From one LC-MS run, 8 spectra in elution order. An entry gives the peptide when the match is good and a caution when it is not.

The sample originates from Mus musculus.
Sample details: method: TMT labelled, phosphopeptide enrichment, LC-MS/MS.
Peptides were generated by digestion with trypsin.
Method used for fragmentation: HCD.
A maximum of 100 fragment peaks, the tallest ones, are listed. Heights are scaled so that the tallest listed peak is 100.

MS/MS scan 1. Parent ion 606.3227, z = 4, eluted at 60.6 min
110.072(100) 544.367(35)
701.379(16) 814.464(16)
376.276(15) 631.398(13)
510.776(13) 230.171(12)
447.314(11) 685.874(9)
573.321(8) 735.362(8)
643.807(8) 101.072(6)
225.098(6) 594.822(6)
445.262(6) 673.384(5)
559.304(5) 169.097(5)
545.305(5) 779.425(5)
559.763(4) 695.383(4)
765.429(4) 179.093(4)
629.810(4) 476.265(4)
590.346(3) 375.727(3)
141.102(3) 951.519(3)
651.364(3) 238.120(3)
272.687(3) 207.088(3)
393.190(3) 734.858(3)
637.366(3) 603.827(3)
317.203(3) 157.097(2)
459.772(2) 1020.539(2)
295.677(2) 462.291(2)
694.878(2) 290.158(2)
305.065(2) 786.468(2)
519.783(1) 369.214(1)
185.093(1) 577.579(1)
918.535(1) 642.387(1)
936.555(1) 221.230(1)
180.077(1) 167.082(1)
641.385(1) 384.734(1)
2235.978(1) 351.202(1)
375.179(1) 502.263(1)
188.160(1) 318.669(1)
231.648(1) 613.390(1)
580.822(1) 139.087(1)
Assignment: (tmt)-SQQQLHS(ph)PALSPAHSPAK(tmt) (very high, 99%)
Molecular formula: C97[13C]8H171N28[15N]2O33P
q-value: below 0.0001
Order taken from the database: P8-A9, L10-S11, P12-A13
Explained peaks: 376.276 -> y(1); 447.314 -> y(2); 544.367 -> y(3); 272.687 -> y(3)++; 631.398 -> y(4); 384.734 -> y(5)++; 936.555 -> y(7); 317.203 -> b(1); 445.262 -> b(2); 573.321 -> b(3); 701.379 -> b(4); 814.464 -> b(5); 951.519 -> b(6); 476.265 -> b(6)++; 559.763 -> b(7)++; 643.807 -> b(9)++; 613.390 -> y(4)-H2O; 375.727 -> y(5)-H2O++; 918.535 -> y(7)-H2O; 459.772 -> y(7)-H2O++; 1020.539 -> b(7)-H3PO4; 510.776 -> b(7)-H3PO4++; 559.304 -> b(8)-H3PO4++; 594.822 -> b(9)-H3PO4++; 651.364 -> b(10)-H3PO4++; 694.878 -> b(11)-H3PO4++; 734.858 -> b(11)-H2O++; 673.384 -> a(4); 786.468 -> a(5); 141.102 -> internal PA-CO; 157.097 -> internal SP-CO; 167.082 -> internal SP-H2O; 169.097 -> internal PA; 185.093 -> internal SP; 207.088 -> internal HS-H2O; 225.098 -> internal HS; 305.065 -> internal HS(ph); 369.214 -> internal PALS; 393.190 -> internal SPAH; 101.072 -> Q immonium; 110.072 -> H immonium; 230.171 -> tag ion

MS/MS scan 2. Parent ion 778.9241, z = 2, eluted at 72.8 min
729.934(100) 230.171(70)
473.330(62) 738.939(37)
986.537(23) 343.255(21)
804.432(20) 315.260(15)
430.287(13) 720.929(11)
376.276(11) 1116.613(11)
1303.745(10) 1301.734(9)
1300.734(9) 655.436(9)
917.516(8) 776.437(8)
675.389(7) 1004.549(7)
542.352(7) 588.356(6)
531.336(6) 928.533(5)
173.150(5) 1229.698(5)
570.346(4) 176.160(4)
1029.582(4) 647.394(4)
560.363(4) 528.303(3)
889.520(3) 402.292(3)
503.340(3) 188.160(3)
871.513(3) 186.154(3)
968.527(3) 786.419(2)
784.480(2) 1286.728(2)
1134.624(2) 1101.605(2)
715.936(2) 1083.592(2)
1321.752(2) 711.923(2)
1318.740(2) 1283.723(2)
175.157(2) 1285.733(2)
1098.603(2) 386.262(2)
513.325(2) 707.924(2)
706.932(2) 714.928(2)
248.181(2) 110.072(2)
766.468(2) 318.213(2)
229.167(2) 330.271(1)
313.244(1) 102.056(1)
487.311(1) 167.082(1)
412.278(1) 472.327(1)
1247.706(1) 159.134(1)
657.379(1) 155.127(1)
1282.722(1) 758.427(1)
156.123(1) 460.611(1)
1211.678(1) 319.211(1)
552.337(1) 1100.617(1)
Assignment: (tmt)-LSTGSELS(ph)PK(tmt) (very high, 99%)
Molecular formula: C59[13C]8H116N13[15N]2O24P
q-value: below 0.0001
Order taken from the database: none
Explained peaks: 376.276 -> y(1); 473.330 -> y(2); 343.255 -> b(1); 430.287 -> b(2); 531.336 -> b(3); 588.356 -> b(4); 675.389 -> b(5); 804.432 -> b(6); 917.516 -> b(7); 542.352 -> y(3)-H3PO4; 655.436 -> y(4)-H3PO4; 784.480 -> y(5)-H3PO4; 871.513 -> y(6)-H3PO4; 928.533 -> y(7)-H3PO4; 1029.582 -> y(8)-H3PO4; 1116.613 -> y(9)-H3PO4; 412.278 -> b(2)-H2O; 513.325 -> b(3)-H2O; 570.346 -> b(4)-H2O; 657.379 -> b(5)-H2O; 786.419 -> b(6)-H2O; 986.537 -> b(8)-H3PO4; 1083.592 -> b(9)-H3PO4; 315.260 -> a(1); 402.292 -> a(2); 503.340 -> a(3); 560.363 -> a(4); 647.394 -> a(5); 776.437 -> a(6); 889.520 -> a(7); 729.934 -> precursor-H3PO4++; 102.056 -> E immonium; 230.171 -> tag ion

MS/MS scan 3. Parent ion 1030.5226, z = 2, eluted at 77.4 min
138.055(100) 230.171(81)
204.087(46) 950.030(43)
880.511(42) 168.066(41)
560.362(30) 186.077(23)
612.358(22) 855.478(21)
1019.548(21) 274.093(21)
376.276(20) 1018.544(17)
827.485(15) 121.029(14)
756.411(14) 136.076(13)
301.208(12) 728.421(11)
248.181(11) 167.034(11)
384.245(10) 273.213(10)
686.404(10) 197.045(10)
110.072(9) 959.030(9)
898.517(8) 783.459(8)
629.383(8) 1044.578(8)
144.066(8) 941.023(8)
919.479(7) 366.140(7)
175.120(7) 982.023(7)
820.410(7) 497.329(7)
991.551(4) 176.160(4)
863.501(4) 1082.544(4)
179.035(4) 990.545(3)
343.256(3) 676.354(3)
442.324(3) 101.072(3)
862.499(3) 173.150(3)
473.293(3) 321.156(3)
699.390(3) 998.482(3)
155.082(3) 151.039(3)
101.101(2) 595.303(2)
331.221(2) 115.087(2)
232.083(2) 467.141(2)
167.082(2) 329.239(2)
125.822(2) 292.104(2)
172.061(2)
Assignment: (tmt)-AM(ox)LDSGVYPPGS(ph)PSK(tmt) (very high, 99%)
Molecular formula: C82[13C]8H145N18[15N]2O30PS
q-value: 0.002
Order taken from the database: M2-D4, S5-G6, P9-S12, P13-S14
Explained peaks: 376.276 -> y(1); 560.362 -> y(3); 301.208 -> b(1); 676.354 -> b(4); 820.410 -> b(6); 919.479 -> b(7); 1082.544 -> b(8); 629.383 -> y(4)-H3PO4; 686.404 -> y(5)-H3PO4; 783.459 -> y(6)-H3PO4; 880.511 -> y(7)-H3PO4; 384.245 -> b(2)-CH4SO; 497.329 -> b(3)-CH4SO; 612.358 -> b(4)-CH4SO; 699.390 -> b(5)-CH4SO; 756.411 -> b(6)-CH4SO; 855.478 -> b(7)-CH4SO; 1018.544 -> b(8)-CH4SO; 273.213 -> a(1); 136.076 -> Y immonium; 230.171 -> tag ion; 1019.548 -> b(8)-CH4SO 13C

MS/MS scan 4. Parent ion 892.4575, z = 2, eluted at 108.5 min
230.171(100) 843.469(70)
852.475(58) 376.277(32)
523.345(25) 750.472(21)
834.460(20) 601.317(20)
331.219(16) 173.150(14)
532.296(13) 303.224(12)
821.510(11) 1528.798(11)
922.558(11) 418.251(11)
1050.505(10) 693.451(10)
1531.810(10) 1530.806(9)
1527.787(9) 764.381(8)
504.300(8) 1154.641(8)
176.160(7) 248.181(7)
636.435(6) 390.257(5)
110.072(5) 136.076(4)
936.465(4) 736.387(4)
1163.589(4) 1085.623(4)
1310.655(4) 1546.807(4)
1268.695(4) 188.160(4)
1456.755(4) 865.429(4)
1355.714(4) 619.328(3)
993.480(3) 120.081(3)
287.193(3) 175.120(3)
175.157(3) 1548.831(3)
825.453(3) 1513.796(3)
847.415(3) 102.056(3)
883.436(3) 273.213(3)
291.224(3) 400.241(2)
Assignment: (tmt)-TSNS(ph)YTAGGLFK(tmt) (very high, 98%)
Molecular formula: C71[13C]8H125N16[15N]2O26P
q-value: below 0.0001
Order taken from the database: none
Explained peaks: 376.277 -> y(1); 523.345 -> y(2); 636.435 -> y(3); 693.451 -> y(4); 750.472 -> y(5); 821.510 -> y(6); 922.558 -> y(7); 1085.623 -> y(8); 331.219 -> b(1); 418.251 -> b(2); 532.296 -> b(3); 1154.641 -> y(9)-H3PO4; 1268.695 -> y(10)-H3PO4; 1355.714 -> y(11)-H3PO4; 400.241 -> b(2)-H2O; 601.317 -> b(4)-H3PO4; 764.381 -> b(5)-H3PO4; 865.429 -> b(6)-H3PO4; 936.465 -> b(7)-H3PO4; 993.480 -> b(8)-H3PO4; 1050.505 -> b(9)-H3PO4; 1163.589 -> b(10)-H3PO4; 1310.655 -> b(11)-H3PO4; 303.224 -> a(1); 390.257 -> a(2); 504.300 -> a(3); 843.469 -> precursor-H3PO4++; 120.081 -> F immonium; 136.076 -> Y immonium; 230.171 -> tag ion

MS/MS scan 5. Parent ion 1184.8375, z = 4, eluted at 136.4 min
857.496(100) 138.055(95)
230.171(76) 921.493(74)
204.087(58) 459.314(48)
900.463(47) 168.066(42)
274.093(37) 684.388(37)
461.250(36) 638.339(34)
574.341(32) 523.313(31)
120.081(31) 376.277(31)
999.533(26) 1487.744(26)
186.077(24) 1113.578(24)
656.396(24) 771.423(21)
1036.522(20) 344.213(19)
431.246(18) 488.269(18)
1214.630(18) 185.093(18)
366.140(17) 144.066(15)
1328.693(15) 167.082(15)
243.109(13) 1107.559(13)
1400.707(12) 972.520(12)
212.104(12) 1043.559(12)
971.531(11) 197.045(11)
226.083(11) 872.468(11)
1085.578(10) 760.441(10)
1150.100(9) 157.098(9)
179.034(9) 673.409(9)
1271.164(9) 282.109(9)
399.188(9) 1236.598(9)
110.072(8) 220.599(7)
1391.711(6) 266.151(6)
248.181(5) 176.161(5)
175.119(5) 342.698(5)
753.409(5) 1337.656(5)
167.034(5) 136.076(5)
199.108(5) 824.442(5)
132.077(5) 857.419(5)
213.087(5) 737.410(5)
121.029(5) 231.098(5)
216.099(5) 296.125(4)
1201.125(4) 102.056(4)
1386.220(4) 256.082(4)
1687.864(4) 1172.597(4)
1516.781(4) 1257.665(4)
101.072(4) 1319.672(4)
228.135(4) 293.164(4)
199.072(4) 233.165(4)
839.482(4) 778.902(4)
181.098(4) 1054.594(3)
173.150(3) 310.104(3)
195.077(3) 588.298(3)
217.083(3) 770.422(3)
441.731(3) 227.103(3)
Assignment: (tmt)-NSGPVSEVNTGFS(ph)PEVK(tmt)EELNGSFLNQTEADPSVDM(ox)K(tmt) (moderate, 65%); else (tmt)-NSGPVSEVNT(ph)GFSPEVK(tmt)EELNGSFLNQTEADPSVDM(ox)K(tmt) (very low, 35%)
The fragments leave the site open.
Explained peaks for the leading candidate: 376.277 -> y(1); 523.313 -> y(2); 638.339 -> y(3); 737.410 -> y(4); 824.442 -> y(5); 921.493 -> y(6); 461.250 -> y(6)++; 1036.522 -> y(7); 1107.559 -> y(8); 1236.598 -> y(9); 1337.656 -> y(10); 344.213 -> b(1); 431.246 -> b(2); 488.269 -> b(3); 684.388 -> b(5); 771.423 -> b(6); 900.463 -> b(7); 999.533 -> b(8); 1113.578 -> b(9); 1214.630 -> b(10); 459.314 -> y(2)-CH4SO; 574.341 -> y(3)-CH4SO; 673.409 -> y(4)-CH4SO; 760.441 -> y(5)-CH4SO; 857.496 -> y(6)-CH4SO; 972.520 -> y(7)-CH4SO; 1043.559 -> y(8)-CH4SO; 1172.597 -> y(9)-CH4SO; 753.409 -> b(6)-H2O; 1400.707 -> b(12)-H2O; 1487.744 -> b(13)-H3PO4; 1085.578 -> b(17)-H3PO4++; 1150.100 -> b(18)-H3PO4++; 1271.164 -> b(20)-H3PO4++; 656.396 -> a(5); 872.468 -> a(7); 399.188 -> internal DPSV; 101.072 -> Q immonium; 102.056 -> E immonium; 120.081 -> F immonium; 230.171 -> tag ion

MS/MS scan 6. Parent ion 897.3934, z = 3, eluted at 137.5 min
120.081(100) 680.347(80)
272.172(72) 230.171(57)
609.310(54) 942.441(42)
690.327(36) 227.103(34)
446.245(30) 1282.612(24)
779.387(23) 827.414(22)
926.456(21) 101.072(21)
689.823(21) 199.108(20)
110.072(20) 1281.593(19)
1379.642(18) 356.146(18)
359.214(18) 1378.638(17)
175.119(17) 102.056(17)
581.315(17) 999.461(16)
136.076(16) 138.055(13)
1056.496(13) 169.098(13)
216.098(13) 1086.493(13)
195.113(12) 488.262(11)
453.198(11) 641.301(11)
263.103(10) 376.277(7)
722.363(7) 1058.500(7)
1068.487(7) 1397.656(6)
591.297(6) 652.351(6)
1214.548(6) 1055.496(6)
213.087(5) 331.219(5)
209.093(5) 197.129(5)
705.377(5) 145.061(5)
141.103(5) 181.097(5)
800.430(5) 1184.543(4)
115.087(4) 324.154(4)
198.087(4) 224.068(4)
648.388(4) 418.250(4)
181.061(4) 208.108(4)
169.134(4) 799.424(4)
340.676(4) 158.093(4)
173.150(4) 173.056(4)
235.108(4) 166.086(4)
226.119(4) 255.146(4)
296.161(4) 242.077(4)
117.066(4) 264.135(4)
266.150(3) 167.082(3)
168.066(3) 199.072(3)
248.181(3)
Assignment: (tmt)-ESYAFDGSQPPEEFGFSFS(ph)PR (high, 95%)
Molecular formula: C117[13C]4H166N26[15N]O41P
Order taken from the database: P10-S19
Explained peaks: 175.119 -> y(1); 272.172 -> y(2); 359.214 -> b(1); 446.245 -> b(2); 609.310 -> b(3); 680.347 -> b(4); 827.414 -> b(5); 942.441 -> b(6); 999.461 -> b(7); 1086.493 -> b(8); 1214.548 -> b(9); 158.093 -> y(1)-NH3; 255.146 -> y(2)-NH3; 488.262 -> y(4)-H3PO4; 722.363 -> y(6)-H3PO4; 779.387 -> y(7)-H3PO4; 926.456 -> y(8)-H3PO4; 1055.496 -> y(9)-H3PO4; 1184.543 -> y(10)-H3PO4; 1281.593 -> y(11)-H3PO4; 641.301 -> y(11)-H3PO4++; 1378.638 -> y(12)-H3PO4; 689.823 -> y(12)-H3PO4++; 591.297 -> b(3)-H2O; 1068.487 -> b(8)-H2O; 331.219 -> a(1); 418.250 -> a(2); 581.315 -> a(3); 652.351 -> a(4); 799.424 -> a(5); 1058.500 -> a(8); 117.066 -> internal GS-CO; 145.061 -> internal GS; 173.056 -> internal DG; 195.113 -> internal PP; 198.087 -> internal SQ-H2O; 199.108 -> internal PE-CO; 209.093 -> internal PE-H2O; 216.098 -> internal SQ; 226.119 -> internal QP; 227.103 -> internal PE; 235.108 -> internal YA; 263.103 -> internal FD; 324.154 -> internal PPE; 356.146 -> internal PEE; 453.198 -> internal PPEE; 101.072 -> Q immonium; 102.056 -> E immonium; 120.081 -> F immonium; 136.076 -> Y immonium; 230.171 -> tag ion; 1379.642 -> y(12)-H3PO4 13C

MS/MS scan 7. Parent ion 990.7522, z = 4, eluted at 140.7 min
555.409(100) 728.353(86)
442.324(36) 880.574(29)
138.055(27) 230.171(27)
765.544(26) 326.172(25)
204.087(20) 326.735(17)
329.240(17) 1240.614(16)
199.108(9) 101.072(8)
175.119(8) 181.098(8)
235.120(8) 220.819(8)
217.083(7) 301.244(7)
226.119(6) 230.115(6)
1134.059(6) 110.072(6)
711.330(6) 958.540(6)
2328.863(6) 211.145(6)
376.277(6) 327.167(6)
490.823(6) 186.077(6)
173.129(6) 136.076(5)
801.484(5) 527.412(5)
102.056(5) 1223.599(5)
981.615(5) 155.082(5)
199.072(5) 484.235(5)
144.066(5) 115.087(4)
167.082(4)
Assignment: (tmt)-VLLPLDTQALSDTPQTPHDS(ph)PALPTVNTPPC(cam)QAR (very low, 35%); else (tmt)-VLLPLDTQALSDTPQT(ph)PHDSPALPTVNTPPC(cam)QAR (very low, 25%); else (tmt)-VLLPLDTQALSDT(ph)PQTPHDSPALPTVNTPPC(cam)QAR (very low, 20%); else (tmt)-VLLPLDTQALS(ph)DTPQTPHDSPALPTVNTPPC(cam)QAR (very low, 10%)
The fragments leave the site open.
Explained peaks for the leading candidate: 175.119 -> y(1); 728.353 -> y(6); 1240.614 -> y(11); 329.240 -> b(1); 442.324 -> b(2); 555.409 -> b(3); 765.544 -> b(5); 880.574 -> b(6); 981.615 -> b(7); 711.330 -> y(6)-NH3; 301.244 -> a(1); 527.412 -> a(3); 181.098 -> internal TP-H2O; 199.072 -> internal DT-H2O; 199.108 -> internal TP; 211.145 -> internal LP; 217.083 -> internal DT; 226.119 -> internal PQ; 230.115 -> internal TQ; 235.120 -> internal PH; 326.172 -> internal PLD; 327.167 -> internal TPQ; 101.072 -> Q immonium; 110.072 -> H immonium; 230.171 -> tag ion

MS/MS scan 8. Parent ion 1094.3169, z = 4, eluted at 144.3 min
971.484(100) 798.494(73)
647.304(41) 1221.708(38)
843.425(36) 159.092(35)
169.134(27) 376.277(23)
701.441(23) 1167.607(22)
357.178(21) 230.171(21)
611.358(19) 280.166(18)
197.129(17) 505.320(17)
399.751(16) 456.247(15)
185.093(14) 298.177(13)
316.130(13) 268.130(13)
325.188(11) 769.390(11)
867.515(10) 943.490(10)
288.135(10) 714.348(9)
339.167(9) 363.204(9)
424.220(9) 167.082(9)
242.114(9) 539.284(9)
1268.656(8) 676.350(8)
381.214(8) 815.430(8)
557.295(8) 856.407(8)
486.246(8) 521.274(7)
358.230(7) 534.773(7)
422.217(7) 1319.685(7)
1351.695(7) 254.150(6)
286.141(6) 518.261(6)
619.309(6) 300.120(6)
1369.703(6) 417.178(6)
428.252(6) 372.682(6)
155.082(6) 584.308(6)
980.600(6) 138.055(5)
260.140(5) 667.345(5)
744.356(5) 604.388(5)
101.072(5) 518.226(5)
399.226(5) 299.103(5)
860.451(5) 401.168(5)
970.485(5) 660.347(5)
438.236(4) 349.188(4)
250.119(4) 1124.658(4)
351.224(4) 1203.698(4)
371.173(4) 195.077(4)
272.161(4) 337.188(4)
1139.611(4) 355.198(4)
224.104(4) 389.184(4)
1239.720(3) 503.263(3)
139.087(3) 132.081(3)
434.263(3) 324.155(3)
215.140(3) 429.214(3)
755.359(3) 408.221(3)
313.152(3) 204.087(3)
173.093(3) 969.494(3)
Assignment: (tmt)-QC(cam)EPVQPVTTWEIASLPSTAVTSETLPGSLS(ph)PPVEK(tmt) (very high, 99%)
Molecular formula: C185[13C]8H312N43[15N]2O65PS
Order taken from the database: P7-V8, W11-L26, P27-S31
Explained peaks: 376.277 -> y(1); 505.320 -> y(2); 604.388 -> y(3); 701.441 -> y(4); 351.224 -> y(4)++; 798.494 -> y(5); 399.751 -> y(5)++; 1319.685 -> y(10); 660.347 -> y(10)++; 358.230 -> b(1); 518.261 -> b(2); 647.304 -> b(3); 744.356 -> b(4); 843.425 -> b(5); 971.484 -> b(6); 1167.607 -> b(8); 1268.656 -> b(9); 1369.703 -> b(10); 867.515 -> y(6)-H3PO4; 434.263 -> y(6)-H3PO4++; 980.600 -> y(7)-H3PO4; 1124.658 -> y(9)-H3PO4; 1221.708 -> y(10)-H3PO4; 611.358 -> y(10)-H3PO4++; 1351.695 -> b(10)-H2O; 619.309 -> a(3); 815.430 -> a(5); 943.490 -> a(6); 1139.611 -> a(8); 155.082 -> internal PG; 167.082 -> internal PS-H2O; 169.134 -> internal PV-CO; 173.093 -> internal TA; 185.093 -> internal PS; 197.129 -> internal PV; 215.140 -> internal TL; 224.104 -> internal PGS-H2O; 242.114 -> internal PGS; 254.150 -> internal IAS-H2O; 260.140 -> internal TW-CO; 268.130 -> internal PST-H2O; 272.161 -> internal IAS; 280.166 -> internal PVT-H2O; 286.141 -> internal PST; 288.135 -> internal TW; 298.177 -> internal PVT; 316.130 -> internal WE; 325.188 -> internal PVQ; 355.198 -> internal LPGS; 357.178 -> internal PSTA; 371.173 -> internal TTW-H2O; 389.184 -> internal TTW; 399.226 -> internal PVTT; 417.178 -> internal TWE; 429.214 -> internal WEI; 456.247 -> internal PSTAV; 518.226 -> internal TTWE; 557.295 -> internal PSTAVT; 714.348 -> internal PVTTWE; 101.072 -> Q immonium; 159.092 -> W immonium; 230.171 -> tag ion